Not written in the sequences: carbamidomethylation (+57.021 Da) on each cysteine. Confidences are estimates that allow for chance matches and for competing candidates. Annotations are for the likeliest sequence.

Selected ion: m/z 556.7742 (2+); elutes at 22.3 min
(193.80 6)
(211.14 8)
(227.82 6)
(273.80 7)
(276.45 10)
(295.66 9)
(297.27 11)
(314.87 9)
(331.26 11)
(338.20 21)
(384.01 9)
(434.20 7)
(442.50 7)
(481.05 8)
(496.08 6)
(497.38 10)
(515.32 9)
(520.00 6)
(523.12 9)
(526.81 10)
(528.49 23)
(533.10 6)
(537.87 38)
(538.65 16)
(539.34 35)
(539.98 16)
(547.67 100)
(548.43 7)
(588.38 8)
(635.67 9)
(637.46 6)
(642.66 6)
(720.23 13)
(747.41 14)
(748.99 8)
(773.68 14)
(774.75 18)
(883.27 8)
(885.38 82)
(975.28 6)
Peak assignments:
y2 +YR 338.20
y7 885.38
y7-H2O++ 434.20
b2-NH3 211.14
b3-H2O 297.27
a7 747.41
precursor-H2O++ 547.67
ID: VQSEMLSYR
How sure: 90%
Runners-up: nothing close
Theoretical neutral mass: 1111.5332 Da; Precursor mass error: +0.6 ppm; Backbone bonds with an ion: 2 of 8; Taxon: Trichococcus patagoniensis; Observed mass: 1111.534 Da

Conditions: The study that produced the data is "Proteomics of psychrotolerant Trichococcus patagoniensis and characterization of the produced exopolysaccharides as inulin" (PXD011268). Species of origin: Trichococcus patagoniensis. Proteins were cut into peptides with trypsin. Spectra from LTQ Orbitrap, fragmentation method CID. Low-resolution MS/MS; allow 0.5 m/z on fragment masses.